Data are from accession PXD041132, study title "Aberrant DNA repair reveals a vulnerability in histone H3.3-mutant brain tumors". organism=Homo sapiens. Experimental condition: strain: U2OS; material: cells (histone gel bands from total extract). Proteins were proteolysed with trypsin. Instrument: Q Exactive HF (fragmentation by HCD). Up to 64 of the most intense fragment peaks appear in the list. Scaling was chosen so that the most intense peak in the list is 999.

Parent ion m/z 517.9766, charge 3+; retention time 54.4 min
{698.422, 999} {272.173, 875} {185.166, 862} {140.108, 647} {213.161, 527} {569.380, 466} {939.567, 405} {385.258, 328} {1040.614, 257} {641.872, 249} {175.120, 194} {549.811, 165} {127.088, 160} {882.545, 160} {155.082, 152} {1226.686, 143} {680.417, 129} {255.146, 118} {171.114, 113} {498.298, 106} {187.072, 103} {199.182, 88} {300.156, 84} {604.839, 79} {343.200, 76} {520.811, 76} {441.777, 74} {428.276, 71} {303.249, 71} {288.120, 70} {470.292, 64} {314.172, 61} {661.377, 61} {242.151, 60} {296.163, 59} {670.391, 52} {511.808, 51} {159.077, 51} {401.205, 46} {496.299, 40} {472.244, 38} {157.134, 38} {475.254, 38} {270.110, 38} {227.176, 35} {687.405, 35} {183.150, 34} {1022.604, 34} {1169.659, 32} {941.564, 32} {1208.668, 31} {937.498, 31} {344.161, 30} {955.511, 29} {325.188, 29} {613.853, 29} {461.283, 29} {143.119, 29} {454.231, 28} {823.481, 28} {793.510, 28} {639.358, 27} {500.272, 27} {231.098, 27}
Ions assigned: 175.12 is y1 +R | 272.17 is y2 +P | 385.26 is y3 +L | 569.38 is y4 +K(prop) | 698.42 is y5 +E | 882.55 is y6 +K(prop) | 441.78 is y6++ | 939.57 is y7 +G | 470.29 is y7++ | 1040.61 is y8 +T | 520.81 is y8++ | 1169.66 is y9 +E | 1226.69 is y10 +G | 670.39 is y11++ +L | 213.16 is b2 +VL | 255.15 is y2-NH3 | 680.42 is y5-H2O | 461.28 is y7-H2O++ | 1022.60 is y8-H2O | 511.81 is y8-H2O++ | 1208.67 is y10-H2O | 604.84 is y10-H2O++ | 661.38 is y11-H2O++ | 185.17 is a2 | 143.12 is int. LG-CO | 159.08 is int. TG | 171.11 is int. LG | 187.07 is int. GE | 199.18 is int. LL-CO | 227.18 is int. LL | 231.10 is int. ET | 242.15 is int. GK(prop) | 270.11 is int. GET-H2O | 288.12 is int. GET | 296.16 is int. K(prop)E-H2O | 300.16 is int. LGE | 314.17 is int. K(prop)E | 325.19 is int. TGK(prop)-H2O | 343.20 is int. TGK(prop) | 401.21 is int. LGET | 472.24 is int. ETGK(prop) | 498.30 is int. K(prop)EK(prop)
Assignment: VLLGETGK(prop)EK(prop)LPR
Match confidence: 90%
Other possibilities: -
Molecular formula: C70H122N18O21
Mass error: +3.1 ppm
Protein: Small ribosomal subunit protein uS17 (RPS11, P62280)
Order not shown by the fragments: V1-L2